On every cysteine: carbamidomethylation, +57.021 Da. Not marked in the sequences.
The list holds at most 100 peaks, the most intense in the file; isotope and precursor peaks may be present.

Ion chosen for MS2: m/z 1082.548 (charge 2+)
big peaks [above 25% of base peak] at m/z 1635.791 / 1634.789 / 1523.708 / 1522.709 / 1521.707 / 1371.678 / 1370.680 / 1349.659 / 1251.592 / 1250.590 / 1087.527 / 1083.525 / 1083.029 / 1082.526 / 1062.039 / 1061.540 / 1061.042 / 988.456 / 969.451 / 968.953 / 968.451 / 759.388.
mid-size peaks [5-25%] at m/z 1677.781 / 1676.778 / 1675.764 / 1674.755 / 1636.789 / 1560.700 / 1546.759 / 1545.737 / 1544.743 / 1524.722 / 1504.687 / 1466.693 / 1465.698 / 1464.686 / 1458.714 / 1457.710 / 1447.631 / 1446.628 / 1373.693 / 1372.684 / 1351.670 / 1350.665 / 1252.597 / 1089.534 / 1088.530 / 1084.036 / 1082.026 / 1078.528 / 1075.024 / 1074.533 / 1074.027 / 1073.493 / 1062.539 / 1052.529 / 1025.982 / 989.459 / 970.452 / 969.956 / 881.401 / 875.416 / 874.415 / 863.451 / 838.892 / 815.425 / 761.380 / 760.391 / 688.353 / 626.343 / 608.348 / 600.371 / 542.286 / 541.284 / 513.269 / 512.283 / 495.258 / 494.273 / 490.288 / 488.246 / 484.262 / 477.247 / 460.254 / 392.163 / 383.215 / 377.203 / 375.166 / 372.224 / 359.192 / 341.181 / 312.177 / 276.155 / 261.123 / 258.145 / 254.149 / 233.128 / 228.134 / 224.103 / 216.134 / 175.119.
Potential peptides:
- ASLSK[Carbamyl]LGDVYVNDAFGTAHR | 0.95
Monoisotopic mass: 2163.0709 Da; Intensity explained: 51%; Order not shown by the fragments: A1-S4
Identified fragments:
175.119,y1
254.149,b3-18
312.177,y2
341.181,b4-18
359.192,b4
372.224,LSK[Carbamyl] internal
383.215,y3
484.262,y4
512.283,b5-18
513.269,b5-17
541.284,y5
542.286,y5 isotope
688.353,y6
759.388,y7
760.391,y7 isotope
815.425,b8
874.415,y8
875.416,y8 isotope
988.456,y9
989.459,y9 isotope
1074.027,precursor-17^2
1074.533,precursor-17^2 isotope
1087.527,y10
1088.530,y10 isotope
1089.534,y10 2nd isotope
1250.590,y11
1251.592,y11 isotope
1252.597,y11 2nd isotope
1349.659,y12
1350.665,y12 isotope
1351.670,y12 2nd isotope
1464.686,y13
1465.698,y13 isotope
1466.693,y13 2nd isotope
1504.687,y14-17
1521.707,y14
1522.709,y14 isotope
1523.708,y14 2nd isotope
1524.722,y14 3rd isotope
1634.789,y15
1635.791,y15 isotope
1636.789,y15 2nd isotope

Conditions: Species of origin: Homo sapiens. Conditions of this sample: strain: LoVo. Enzyme used for proteolysis: trypsin. Fragmentation | HCD.